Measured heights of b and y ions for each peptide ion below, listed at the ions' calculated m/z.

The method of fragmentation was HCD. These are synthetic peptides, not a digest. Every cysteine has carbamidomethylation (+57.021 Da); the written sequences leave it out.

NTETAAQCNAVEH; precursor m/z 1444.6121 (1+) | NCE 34
156.077  100 = y1
216.098  60 = b2
285.119  81 = y2
384.188  50 = y3
517.225  52 = b5
729.298  48 = y6
928.394  46 = y8

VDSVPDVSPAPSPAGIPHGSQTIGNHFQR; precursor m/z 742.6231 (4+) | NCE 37
175.119  16 = y1
215.103  84 = b2
294.156  5 = y4++
302.135  95 = b3
303.178  8 = y2
351.178  1 = y5++
379.688  3 = y6++
401.203  8 = b4
450.246  15 = y3
461.229  6 = y12+++
486.754  1 = y8++
493.580  6 = y13+++
498.256  2 = b5
531.274  1 = y14+++
550.282  3 = y15+++
550.783  1 = y9++
573.961  1 = y16+++
587.305  12 = y4
606.312  20 = y17+++
613.283  6 = b6
622.810  12 = y11++
635.322  2 = y18+++
667.673  4 = y19+++
691.340  31 = y12++
691.352  31 = y20+++
701.348  7 = y5
712.351  1 = b7
739.866  100 = y13++
752.714  1 = y22+++
758.369  35 = y6
796.408  4 = y14++
799.383  1 = b8
824.919  10 = y15++
860.437  7 = y16++
871.453  11 = y7
908.964  37 = y17++
952.480  11 = y18++
967.473  2 = b10
972.501  13 = y8
1001.006  28 = y19++
1036.525  7 = y20++
1085.051  10 = y21++
1100.560  7 = y9
1128.567  3 = y22++
1178.101  1 = y23++
1187.592  10 = y10
1244.613  37 = y11
1381.672  7 = y12
1478.725  68 = y13
1591.809  1 = y14
1648.830  2 = y15
1719.867  1 = y16
1816.920  2 = y17

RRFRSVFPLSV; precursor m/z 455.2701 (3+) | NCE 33
118.086  31 = y1
157.108  2 = b2++
205.118  39 = y2
308.693  2 = b4++
352.209  1 = b5++
401.743  7 = b6++
415.255  1 = y4
452.766  8 = y8++
460.278  1 = b3
475.278  100 = b7++
523.804  27 = b8++
580.346  40 = b9++
623.862  4 = b10++

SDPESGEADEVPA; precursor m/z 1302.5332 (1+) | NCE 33
187.108  40 = y2
300.119  15 = b3
429.162  38 = b4
516.194  35 = b5
573.215  28 = b6
702.258  100 = b7
773.295  81 = b8
888.322  40 = b9
1017.364  83 = b10
1116.433  45 = b11

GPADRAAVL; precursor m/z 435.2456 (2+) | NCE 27
132.102  43 = y1
155.081  16 = b2
226.119  4 = b3
231.170  16 = y2
284.646  5 = b6++
320.164  25 = b7++
341.146  1 = b4
369.698  12 = b8++
406.735  11 = y8++
497.247  6 = b5
529.346  5 = y5
568.284  7 = b6
639.321  100 = b7
644.373  21 = y6
715.410  64 = y7
738.389  84 = b8

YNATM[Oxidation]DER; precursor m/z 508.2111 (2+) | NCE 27
175.119  5 = y1
278.114  64 = b2
283.616  1 = y4++
304.162  32 = y2
334.139  4 = y5++
349.151  14 = b3
369.658  6 = y6++
419.188  9 = y3
426.679  6 = y7++
450.198  3 = b4
566.224  28 = y4
597.234  1 = b5
667.272  49 = y5
712.261  3 = b6
738.309  100 = y6
852.352  36 = y7

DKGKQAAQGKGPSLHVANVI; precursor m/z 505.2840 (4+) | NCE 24
132.102  22 = y1
231.170  3 = y2
244.129  1 = b2
314.674  1 = b6++
345.213  1 = y3
350.193  1 = b7++
414.222  1 = b8++
429.246  1 = b4
456.253  1 = b14+++
501.939  6 = b15+++
506.780  2 = b10++
534.962  6 = b16+++
535.291  5 = b11++
558.641  13 = b17+++
592.336  1 = y18+++
596.655  100 = b18+++
627.333  1 = b13++
628.341  1 = b6
629.678  59 = b19+++
660.375  1 = y13++
683.875  1 = b14++
699.378  1 = b7
752.405  1 = b15++
801.939  1 = b16++
837.458  1 = b17++
894.479  3 = b18++

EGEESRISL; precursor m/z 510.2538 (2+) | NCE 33
132.102  38 = y1
187.071  19 = b2
219.134  51 = y2
316.114  5 = b3
332.218  2 = y3
344.648  1 = b6++
401.190  1 = b7++
488.319  22 = y4
575.351  100 = y5
688.290  11 = b6
704.394  79 = y6
801.374  4 = b7
833.436  22 = y7
888.406  4 = b8
890.458  25 = y8

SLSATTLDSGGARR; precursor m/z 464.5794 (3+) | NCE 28
175.119  1 = y1
201.123  10 = b2
258.654  1 = y5++
288.155  1 = b3
302.170  8 = y6++
359.193  1 = b4
359.683  1 = y7++
416.225  2 = y8++
460.240  1 = b5
466.749  5 = y9++
516.300  1 = y5
517.273  14 = y10++
552.791  11 = y11++
561.288  1 = b6
596.307  100 = y12++
603.332  3 = y6
652.849  1 = y13++
718.359  1 = y7
831.443  1 = y8
932.491  1 = y9

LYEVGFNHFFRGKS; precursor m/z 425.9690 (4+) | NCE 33
106.050  7 = y1
234.145  3 = y2
277.155  11 = b2
291.166  5 = y3
371.206  2 = y6++
380.530  2 = y9+++
399.537  11 = y10+++
406.197  3 = b3
432.560  2 = y11+++
439.735  36 = y7++
447.267  10 = y4
496.757  31 = y8++
562.287  3 = b5
570.291  11 = y9++
594.336  35 = y5
598.802  100 = y10++
648.336  43 = y11++
712.857  12 = y12++
741.404  56 = y6
878.463  25 = y7
992.506  11 = y8
1196.596  3 = y10

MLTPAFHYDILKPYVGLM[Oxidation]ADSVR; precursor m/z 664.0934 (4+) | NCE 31
175.119  22 = y1
245.132  100 = b2
346.180  41 = b3
347.663  11 = y6++
361.219  39 = y3
404.205  6 = y7++
476.246  24 = y4
482.250  5 = y9++
547.283  46 = y5
612.308  73 = y11++
665.012  13 = y17+++
676.356  17 = y12++
694.319  32 = y6
714.035  6 = y18+++
737.714  9 = y19+++
764.405  11 = b13++
770.065  75 = y20+++
803.747  48 = y21+++
807.403  20 = y7
841.442  8 = y22+++
846.953  12 = y15++
864.424  73 = y8
895.471  5 = b15++
928.485  21 = y16++
963.493  35 = y9
997.014  16 = y17++
1070.548  12 = y18++
1106.067  6 = y19++
1126.556  11 = y10
1223.609  67 = y11
1351.704  5 = y12

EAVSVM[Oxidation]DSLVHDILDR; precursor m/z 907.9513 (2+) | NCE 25
175.119  28 = y1
201.087  13 = b2
290.146  9 = y2
403.230  26 = y3
516.314  15 = y4
631.341  36 = y5
665.327  11 = y11++
758.377  100 = y13++
768.400  71 = y6
807.911  30 = y14++
843.430  11 = y15++
867.468  78 = y7
1067.584  33 = y9
1182.611  34 = y10
1329.647  41 = y11

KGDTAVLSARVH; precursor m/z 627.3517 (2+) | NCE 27
156.077  100 = y1
186.124  4 = b2
255.145  7 = y2
286.656  2 = b6++
301.151  18 = b3
402.198  7 = b4
411.246  3 = y3
473.235  11 = b5
482.283  7 = y4
500.283  5 = b10++
534.793  4 = y10++
549.817  10 = b11++
563.304  11 = y11++
569.315  26 = y5
572.304  23 = b6
682.399  45 = y6
685.388  12 = b7
772.420  3 = b8
781.468  25 = y7
852.505  13 = y8
953.553  15 = y9
999.558  4 = b10
1068.580  4 = y10
1098.627  7 = b11
1125.601  17 = y11